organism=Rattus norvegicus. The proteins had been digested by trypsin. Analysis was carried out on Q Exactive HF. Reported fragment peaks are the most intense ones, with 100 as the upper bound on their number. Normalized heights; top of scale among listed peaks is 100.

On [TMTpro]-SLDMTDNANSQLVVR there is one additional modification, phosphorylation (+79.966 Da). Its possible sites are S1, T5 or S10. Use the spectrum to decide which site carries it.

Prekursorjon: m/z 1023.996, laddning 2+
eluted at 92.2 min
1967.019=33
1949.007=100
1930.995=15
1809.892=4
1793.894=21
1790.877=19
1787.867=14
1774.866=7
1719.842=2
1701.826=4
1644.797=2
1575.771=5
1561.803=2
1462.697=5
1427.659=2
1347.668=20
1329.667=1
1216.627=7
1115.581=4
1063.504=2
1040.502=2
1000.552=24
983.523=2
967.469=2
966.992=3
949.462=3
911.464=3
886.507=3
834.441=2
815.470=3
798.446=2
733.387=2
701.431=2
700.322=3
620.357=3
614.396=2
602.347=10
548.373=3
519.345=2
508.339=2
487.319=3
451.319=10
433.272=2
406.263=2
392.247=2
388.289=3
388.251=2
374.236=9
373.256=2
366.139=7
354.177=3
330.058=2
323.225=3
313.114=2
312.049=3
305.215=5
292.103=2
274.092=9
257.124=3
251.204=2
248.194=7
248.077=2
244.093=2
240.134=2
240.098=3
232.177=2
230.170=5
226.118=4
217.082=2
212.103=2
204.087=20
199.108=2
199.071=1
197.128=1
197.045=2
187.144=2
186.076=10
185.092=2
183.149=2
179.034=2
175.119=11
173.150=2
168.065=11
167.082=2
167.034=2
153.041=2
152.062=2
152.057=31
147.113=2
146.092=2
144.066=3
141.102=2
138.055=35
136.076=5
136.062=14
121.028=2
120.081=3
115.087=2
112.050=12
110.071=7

It is on S1, making the peptide [TMTpro]-S[Phospho]LDMTDNANSQLVVR. S1 accounts for y11+ at 1216.627, y12+ at 1347.668 and y14+ at 1575.771, which T5 cannot do. Looking at y9+ at 1000.552, y11+ at 1216.627 and y12+ at 1347.668, the match is with S1, not with S10.

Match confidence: very strong, 99%
Identified fragments:
y1+: 175.119
cleaved tag: 305.215
y3+: 373.256
b2-H3PO4+: 487.319
b3-H3PO4+: 602.347
y5+: 614.396
b3+: 700.322
y6+: 701.431
b4-H3PO4+: 733.387
y7-NH3+: 798.446
y7+: 815.470
b5-H3PO4+: 834.441
y8+: 886.507
b6-H3PO4+: 949.462
y9-NH3+: 983.523
y9+: 1000.552
b7-H3PO4+: 1063.504
y10+: 1115.581
y11+: 1216.627
y12-H2O+: 1329.667
y12+: 1347.668
y13+: 1462.697
y14+: 1575.771